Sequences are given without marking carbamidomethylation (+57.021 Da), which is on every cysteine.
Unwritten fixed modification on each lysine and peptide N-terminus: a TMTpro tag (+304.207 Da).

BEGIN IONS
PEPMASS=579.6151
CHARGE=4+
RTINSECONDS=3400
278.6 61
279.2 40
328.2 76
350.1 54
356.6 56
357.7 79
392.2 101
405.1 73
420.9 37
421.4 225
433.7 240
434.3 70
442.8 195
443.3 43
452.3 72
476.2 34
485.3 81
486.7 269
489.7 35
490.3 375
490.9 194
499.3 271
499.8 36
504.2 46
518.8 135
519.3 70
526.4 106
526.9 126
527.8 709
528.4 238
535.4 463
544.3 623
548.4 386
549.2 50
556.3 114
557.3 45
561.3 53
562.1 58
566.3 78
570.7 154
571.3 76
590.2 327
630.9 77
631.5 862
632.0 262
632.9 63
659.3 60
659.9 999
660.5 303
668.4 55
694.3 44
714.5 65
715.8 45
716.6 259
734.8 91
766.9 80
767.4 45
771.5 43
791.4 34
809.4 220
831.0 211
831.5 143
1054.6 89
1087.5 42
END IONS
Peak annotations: y2+ (548.4); y4++ (526.4); y6++ (631.5); y7++ (659.9); y8++ (716.6); y9++ (766.9); y10+++ (535.4); y11++ (831.0); b2+ (556.3); b3++ (328.2); b5++ (392.2); b6++ (442.8); b7++ (499.3); b8+ (1054.6); b8++ (527.8); b11++ (668.4); b12+++ (590.2); b4-H2O+ (694.3); b7-H2O++ (490.3); b8-H2O++ (518.8); y2+ iso1 (549.2); b2+ iso1 (557.3)
Best hit: NHVGATLGPIAKPK (confidence 0.99)
Formula: C87[13C]21H182N22[15N]6O26; Calculated monoisotopic mass: 2314.4307 Da; Precursor mass error: +0.3 ppm; Cleavages seen: 10 of 13; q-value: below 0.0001; Order taken from the database: N1-H2, P9-I10, P13-K14

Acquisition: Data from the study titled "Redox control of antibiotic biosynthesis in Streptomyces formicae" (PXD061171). The sample material stems from Streptomyces formicae. The sample: material: whole-cell biomass; medium: SFM agar; time: 5 days growth. Proteolytic enzyme: trypsin. Instrument: Orbitrap Eclipse, CID. Low-resolution MS/MS; allow 0.5 m/z on fragment masses.